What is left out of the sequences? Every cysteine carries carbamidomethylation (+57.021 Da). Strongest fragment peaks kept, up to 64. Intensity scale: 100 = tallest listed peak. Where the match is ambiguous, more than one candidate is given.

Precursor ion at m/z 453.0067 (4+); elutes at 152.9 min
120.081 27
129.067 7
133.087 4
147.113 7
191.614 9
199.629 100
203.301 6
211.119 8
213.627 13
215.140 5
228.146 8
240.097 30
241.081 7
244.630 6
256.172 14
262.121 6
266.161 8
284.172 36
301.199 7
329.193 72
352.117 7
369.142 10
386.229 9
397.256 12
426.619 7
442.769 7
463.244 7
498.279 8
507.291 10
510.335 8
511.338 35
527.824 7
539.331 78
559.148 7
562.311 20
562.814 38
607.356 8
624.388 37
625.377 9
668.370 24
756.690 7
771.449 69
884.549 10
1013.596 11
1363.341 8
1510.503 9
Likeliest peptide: ARTPLEQEIFNLLHK (99%)
PTMs: none; Molecular formula: C82H133N23O23; Calculated monoisotopic mass: 1807.9945 Da; Matched intensity: 68%; Cleavages seen: 13 of 14; Observed mass: 1807.998 Da; Order taken from the database: A1-R2
Peak labels:
| m/z | ion |
|---|---|
| 120.081 | immonium F |
| 147.113 | y1 |
| 211.119 | b2-NH3 |
| 213.627 | b4++ |
| 228.146 | b2 |
| 262.121 | FN internal |
| 266.161 | y2-H2O |
| 284.172 | y2 |
| 301.199 | a3 |
| 329.193 | b3 |
| 386.229 | y6++ |
| 397.256 | y3 |
| 442.769 | y7++ |
| 463.244 | b8++ |
| 498.279 | y8-H2O++ |
| 507.291 | y8++ |
| 510.335 | y4 |
| 511.338 | a5 |
| 539.331 | b5 |
| 562.311 | y9-H2O++ |
| 562.814 | y9-NH3++ |
| 607.356 | y5-NH3 |
| 624.388 | y5 |
| 668.370 | b6 |
| 771.449 | y6 |
| 884.549 | y7 |

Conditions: Taxon: Homo sapiens. The sample: run type: fraction series; strain: HEK293; material: cells; dose: 250 µg peptide; fraction: 05. Proteolysis: trypsin. Fragment ions were generated by HCD.